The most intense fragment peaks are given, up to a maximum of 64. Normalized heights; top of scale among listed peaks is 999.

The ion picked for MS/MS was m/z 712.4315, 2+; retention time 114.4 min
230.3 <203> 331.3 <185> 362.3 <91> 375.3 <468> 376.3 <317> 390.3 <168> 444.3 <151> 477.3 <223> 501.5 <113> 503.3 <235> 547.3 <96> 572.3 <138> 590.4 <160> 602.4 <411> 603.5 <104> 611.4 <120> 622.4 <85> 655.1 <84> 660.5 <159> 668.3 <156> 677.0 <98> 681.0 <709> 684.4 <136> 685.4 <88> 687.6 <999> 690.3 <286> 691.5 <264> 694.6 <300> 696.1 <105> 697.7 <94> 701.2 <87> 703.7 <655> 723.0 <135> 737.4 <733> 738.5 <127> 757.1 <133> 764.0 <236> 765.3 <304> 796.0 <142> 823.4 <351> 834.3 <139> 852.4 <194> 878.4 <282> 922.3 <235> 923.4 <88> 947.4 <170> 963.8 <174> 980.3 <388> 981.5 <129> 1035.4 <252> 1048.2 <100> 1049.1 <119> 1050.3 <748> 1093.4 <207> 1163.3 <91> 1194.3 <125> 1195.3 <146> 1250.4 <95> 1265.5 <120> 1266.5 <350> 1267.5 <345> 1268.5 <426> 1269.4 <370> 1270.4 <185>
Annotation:
| m/z | ion |
|---|---|
| 477.3 | y2 |
| 590.4 | y3 |
| 737.4 | y4 |
| 852.4 | y5 |
| 980.3 | y7 |
| 1093.4 | y8 |
| 547.3 | y8(2+) |
| 331.3 | b1 |
| 444.3 | b2 |
| 501.5 | b3 |
| 572.3 | b4 |
| 687.6 | b5 |
| 834.3 | b6 |
| 947.4 | b7 |
| 703.7 | prec-H2O(2+) |
| 738.5 | y4 iso1 |
| 981.5 | y7 iso1 |
Putative peptide: (tmt)-TIGADFLTK(tmt) (very high, 99%)
Molecular formula: C60[13C]8H112N12[15N]2O18 | Mass error: -0.3 ppm | Share of listed intensity explained: 32% | Bond coverage: 7 of 8 | Protein: Ras-related protein Rab-7a (RAB7A, P51149) | Residues: 40-48 | Species: Homo sapiens | Precursor neutral mass: 1422.848 Da | Cleavage: one end was not made by the enzyme

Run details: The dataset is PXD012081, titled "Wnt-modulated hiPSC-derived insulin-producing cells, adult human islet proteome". Species: Homo sapiens. Conditions of this sample: run type: fraction series; material: hiPSC-derived pancreatic endocrine cells and adult pancreatic islets (mixed in TMT pool); extract: basic pH reversed-phase peptide fraction. Cleaved with trypsin. Acquired on Orbitrap Fusion with CID. The fragment scans are low resolution (about ±0.5 m/z).